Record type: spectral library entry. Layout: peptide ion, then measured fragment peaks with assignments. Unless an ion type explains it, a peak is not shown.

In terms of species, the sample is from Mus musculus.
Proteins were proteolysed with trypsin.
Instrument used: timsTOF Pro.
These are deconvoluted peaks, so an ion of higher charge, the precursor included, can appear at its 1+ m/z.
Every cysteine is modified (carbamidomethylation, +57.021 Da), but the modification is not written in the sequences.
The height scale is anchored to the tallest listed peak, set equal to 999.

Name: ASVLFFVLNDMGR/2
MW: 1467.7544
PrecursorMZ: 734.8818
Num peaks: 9
363.180 316 y3
688.305 271 y6-NH3
705.337 319 y6
787.381 120 y7-NH3
804.417 232 y7
951.481 280 y8
1098.540 999 y9
1194.620 187 y10-NH3
1211.627 165 y10
Certainty: confident, 99%

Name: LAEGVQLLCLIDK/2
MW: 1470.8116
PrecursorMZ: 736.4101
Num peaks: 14
314.169 181 b3
371.189 111 b4
387.201 253 internal LLC
414.196 231 internal EGVQ
488.304 138 y4
502.232 187 internal CLID
580.305 175 b6-H2O
648.333 199 y5
711.398 310 b7
761.421 999 y6
874.500 812 y7
984.524 368 b9
1002.562 947 y8
1158.645 291 y10
Certainty: confident, 99%

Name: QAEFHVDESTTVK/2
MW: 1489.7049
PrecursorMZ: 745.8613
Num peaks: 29
312.118 73 b3-NH3
329.143 78 b3
347.225 34 y3
352.163 33 internal HVD
414.177 62 internal EFH
458.202 72 b4-H2O
476.210 35 b4
513.217 48 b9-H2O^2
535.308 104 y5
585.277 92 a5
595.263 64 b5-H2O
613.276 161 b5
664.350 98 y6
694.332 39 b6-H2O
695.314 127 b6-NH3
779.376 395 y7
809.362 35 b7-H2O
810.336 102 b7-NH3
878.445 440 y8
939.385 163 b8-NH3
1015.505 611 y9
1126.486 69 b10-H2O
1144.491 32 b10
1162.571 74 y10
1227.533 129 b11-H2O
1291.616 266 y11
1326.605 37 b12-H2O
1362.651 234 y12
1490.712 999 precursor
Certainty: confident, 99%

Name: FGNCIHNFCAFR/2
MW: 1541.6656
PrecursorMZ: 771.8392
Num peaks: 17
393.220 44 y3
479.163 38 b4
553.256 58 y4
700.321 65 y5
701.313 53 a6
729.317 32 b6
797.331 34 y6-NH3
814.363 295 y6
934.404 21 y7-NH3
951.423 464 y7
1047.502 32 y8-NH3
1064.518 28 y8
1132.450 34 b9-H2O
1224.526 130 y9
1338.567 69 y10
1395.597 144 y11
1542.671 999 precursor
Certainty: confident, 99%

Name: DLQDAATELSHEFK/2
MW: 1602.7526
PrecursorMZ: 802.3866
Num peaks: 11
455.174 215 b4-NH3
472.199 378 b4
560.281 233 y4
596.262 266 b6-H2O
647.314 999 y5
679.321 332 y12-H2O^2
688.328 122 y12^2
760.397 321 y6
889.446 182 y7
990.500 198 y8
1061.522 834 y9
Certainty: confident, 99%